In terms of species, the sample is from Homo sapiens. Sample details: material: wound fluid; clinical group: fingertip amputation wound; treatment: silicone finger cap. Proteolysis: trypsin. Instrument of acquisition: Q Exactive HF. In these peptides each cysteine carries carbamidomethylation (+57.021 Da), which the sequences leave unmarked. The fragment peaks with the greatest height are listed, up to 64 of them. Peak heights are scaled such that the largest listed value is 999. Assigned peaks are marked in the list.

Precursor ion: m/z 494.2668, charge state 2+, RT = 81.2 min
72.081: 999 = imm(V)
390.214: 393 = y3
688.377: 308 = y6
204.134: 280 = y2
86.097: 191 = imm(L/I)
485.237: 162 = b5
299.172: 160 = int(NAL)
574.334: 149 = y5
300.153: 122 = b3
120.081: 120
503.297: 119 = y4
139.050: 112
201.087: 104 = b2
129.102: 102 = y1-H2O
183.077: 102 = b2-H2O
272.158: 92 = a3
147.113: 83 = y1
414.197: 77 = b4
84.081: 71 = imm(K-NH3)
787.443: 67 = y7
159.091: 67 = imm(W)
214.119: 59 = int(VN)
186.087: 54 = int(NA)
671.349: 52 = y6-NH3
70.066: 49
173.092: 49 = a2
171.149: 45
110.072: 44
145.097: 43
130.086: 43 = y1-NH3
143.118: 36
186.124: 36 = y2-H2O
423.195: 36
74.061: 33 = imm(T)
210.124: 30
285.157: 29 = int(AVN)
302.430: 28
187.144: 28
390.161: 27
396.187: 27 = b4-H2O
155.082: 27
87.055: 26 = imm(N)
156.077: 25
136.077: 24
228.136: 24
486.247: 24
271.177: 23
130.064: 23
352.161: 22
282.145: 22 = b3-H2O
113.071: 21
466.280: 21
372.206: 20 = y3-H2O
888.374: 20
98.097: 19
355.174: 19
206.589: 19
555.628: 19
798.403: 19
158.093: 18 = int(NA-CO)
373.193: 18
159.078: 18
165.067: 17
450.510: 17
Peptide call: [Formyl]-TAVNALWGK, likely; else T[Formyl]AVNALWGK, long shot
Organism: Homo sapiens
Observed mass: 986.519 Da